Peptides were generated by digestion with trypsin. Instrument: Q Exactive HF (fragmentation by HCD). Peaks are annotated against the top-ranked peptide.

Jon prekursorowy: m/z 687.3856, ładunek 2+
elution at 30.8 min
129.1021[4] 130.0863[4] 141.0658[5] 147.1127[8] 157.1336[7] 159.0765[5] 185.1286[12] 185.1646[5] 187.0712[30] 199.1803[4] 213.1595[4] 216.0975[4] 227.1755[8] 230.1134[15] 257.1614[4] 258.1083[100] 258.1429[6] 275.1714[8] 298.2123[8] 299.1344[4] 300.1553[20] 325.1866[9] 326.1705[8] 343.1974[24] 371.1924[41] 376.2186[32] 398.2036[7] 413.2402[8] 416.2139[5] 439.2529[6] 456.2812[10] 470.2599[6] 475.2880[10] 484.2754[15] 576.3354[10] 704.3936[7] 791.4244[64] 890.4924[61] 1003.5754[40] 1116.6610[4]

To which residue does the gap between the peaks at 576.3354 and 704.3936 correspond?
A gap of 128.0582 fits glutamine (Q), residue mass 128.0586.

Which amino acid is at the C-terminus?
It is lysine (K).

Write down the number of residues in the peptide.
Its length is 13 residues.

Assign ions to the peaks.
[(147.11, "y(1)"), (275.17, "y(2)"), (376.22, "y(3)"), (475.29, "y(4)"), (576.34, "y(5)"), (704.39, "y(6)"), (791.42, "y(7)"), (890.49, "y(8)"), (1003.58, "y(9)"), (1116.66, "y(10)"), (187.07, "b(2)"), (258.11, "b(3)"), (371.19, "b(4)"), (484.28, "b(5)"), (129.10, "y(1)-H2O"), (130.09, "y(1)-NH3"), (257.16, "y(2)-H2O"), (258.14, "y(2)-NH3"), (159.08, "a(2)"), (230.11, "a(3)"), (343.20, "a(4)"), (456.28, "a(5)"), (157.13, "AL-CO internal"), (185.13, "AL internal"), (185.16, "LV-CO internal"), (199.18, "LL-CO internal"), (213.16, "LV internal"), (216.10, "SQ internal"), (227.18, "LL internal"), (298.21, "ALL internal"), (300.16, "DAL internal"), (413.24, "DALL internal"), (416.21, "VSQT internal")]

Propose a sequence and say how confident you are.
ADALLVSQTVTQK
Est. probability: 0.99
Other contenders: n/a

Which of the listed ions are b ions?
b2, b3, b4 and b5.